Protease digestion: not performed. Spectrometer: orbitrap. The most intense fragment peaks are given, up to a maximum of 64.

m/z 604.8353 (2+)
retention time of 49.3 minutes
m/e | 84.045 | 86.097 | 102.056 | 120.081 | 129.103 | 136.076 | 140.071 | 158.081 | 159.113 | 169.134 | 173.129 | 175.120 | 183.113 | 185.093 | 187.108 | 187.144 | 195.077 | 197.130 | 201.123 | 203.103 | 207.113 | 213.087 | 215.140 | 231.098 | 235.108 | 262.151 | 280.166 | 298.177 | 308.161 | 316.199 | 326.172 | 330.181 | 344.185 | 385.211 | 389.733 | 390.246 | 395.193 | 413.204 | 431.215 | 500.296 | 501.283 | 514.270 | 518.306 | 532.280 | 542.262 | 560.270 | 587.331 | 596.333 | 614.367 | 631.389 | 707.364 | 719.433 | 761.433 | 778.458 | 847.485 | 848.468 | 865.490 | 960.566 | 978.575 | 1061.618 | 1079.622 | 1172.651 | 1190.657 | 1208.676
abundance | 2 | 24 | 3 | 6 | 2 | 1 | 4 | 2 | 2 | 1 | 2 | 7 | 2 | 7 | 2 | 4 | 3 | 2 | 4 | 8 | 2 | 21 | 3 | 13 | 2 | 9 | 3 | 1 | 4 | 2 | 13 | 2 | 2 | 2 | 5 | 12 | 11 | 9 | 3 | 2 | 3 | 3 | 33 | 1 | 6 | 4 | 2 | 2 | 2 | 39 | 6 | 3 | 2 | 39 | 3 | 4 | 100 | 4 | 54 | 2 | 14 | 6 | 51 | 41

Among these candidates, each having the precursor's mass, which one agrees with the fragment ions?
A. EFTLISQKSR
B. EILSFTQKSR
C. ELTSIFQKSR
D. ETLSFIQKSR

Option D, ETLSFIQKSR. The b and y ions that match come to 5 for A, 5 for B, 10 for C and 14 for D.

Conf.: high
Fragment matches:
- 84.045: imm E-H2O
- 86.097: imm L/I
- 102.056: a1
- 120.081: imm F
- 173.129: int(LS-CO)
- 175.120: y1
- 183.113: int(LS-H2O)
- 187.144: int(TL-CO)
- 197.130: int(TL-H2O)
- 201.123: int(LS)
- 203.103: a2
- 207.113: int(SF-CO)
- 213.087: b2-H2O
- 215.140: int(TL)
- 231.098: b2
- 235.108: int(SF)
- 262.151: y2
- 316.199: y5²⁺
- 326.172: b3-H2O
- 344.185: b3
- 389.733: y6²⁺
- 390.246: y3
- 413.204: b4-H2O
- 431.215: b4
- 500.296: y4-H2O
- 501.283: y4-NH3
- 518.306: y4
- 560.270: b5-H2O
- 614.367: y5-NH3
- 631.389: y5
- 761.433: y6-NH3
- 778.458: y6
- 847.485: y7-H2O
- 848.468: y7-NH3
- 865.490: y7
- 960.566: y8-H2O
- 978.575: y8
- 1061.618: y9-H2O
- 1079.622: y9